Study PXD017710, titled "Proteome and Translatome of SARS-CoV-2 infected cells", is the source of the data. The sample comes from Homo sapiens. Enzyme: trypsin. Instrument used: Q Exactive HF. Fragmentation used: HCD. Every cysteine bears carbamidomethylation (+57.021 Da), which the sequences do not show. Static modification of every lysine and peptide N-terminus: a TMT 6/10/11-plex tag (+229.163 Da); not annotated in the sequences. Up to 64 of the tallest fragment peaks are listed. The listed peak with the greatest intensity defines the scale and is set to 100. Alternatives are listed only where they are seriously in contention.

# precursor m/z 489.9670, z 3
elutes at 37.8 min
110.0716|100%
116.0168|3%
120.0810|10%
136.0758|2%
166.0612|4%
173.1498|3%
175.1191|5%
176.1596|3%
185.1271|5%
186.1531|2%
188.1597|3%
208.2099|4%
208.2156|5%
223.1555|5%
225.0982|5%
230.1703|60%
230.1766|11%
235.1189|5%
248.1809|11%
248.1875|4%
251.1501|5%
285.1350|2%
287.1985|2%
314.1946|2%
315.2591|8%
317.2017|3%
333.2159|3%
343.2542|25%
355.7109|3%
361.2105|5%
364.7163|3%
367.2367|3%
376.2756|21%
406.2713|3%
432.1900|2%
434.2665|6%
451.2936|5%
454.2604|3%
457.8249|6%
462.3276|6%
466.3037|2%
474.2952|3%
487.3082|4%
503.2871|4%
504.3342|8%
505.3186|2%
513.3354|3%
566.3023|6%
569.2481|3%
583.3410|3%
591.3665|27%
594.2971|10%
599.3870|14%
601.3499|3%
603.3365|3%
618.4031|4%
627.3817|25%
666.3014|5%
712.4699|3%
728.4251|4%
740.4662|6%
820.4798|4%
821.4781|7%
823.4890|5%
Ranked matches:
1. LFHLHSQK (confidence 99%)
Theoretical neutral mass: 1466.8764 Da
Precursor error: +1.9 ppm
Share of listed intensity explained: 66%
Backbone bonds with an ion: 6 of 7
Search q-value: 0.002
Ions assigned: imm(H) at 110.0716, imm(F) at 120.0810, internal-HL-CO at 223.1555, internal-HS at 225.0982, intact tag at 230.1703, internal-HL at 251.1501, internal-FH at 285.1350, b3 2+ at 314.1946, a1 at 315.2591, b1 at 343.2542, y4-H2O 2+ at 355.7109, y4 2+ at 364.7163, y1 at 376.2756, a2 at 462.3276, y2-NH3 at 487.3082, y2 at 504.3342, y3 at 591.3665, a3 at 599.3870, b3 at 627.3817, a4 at 712.4699, y4 at 728.4251, b4 at 740.4662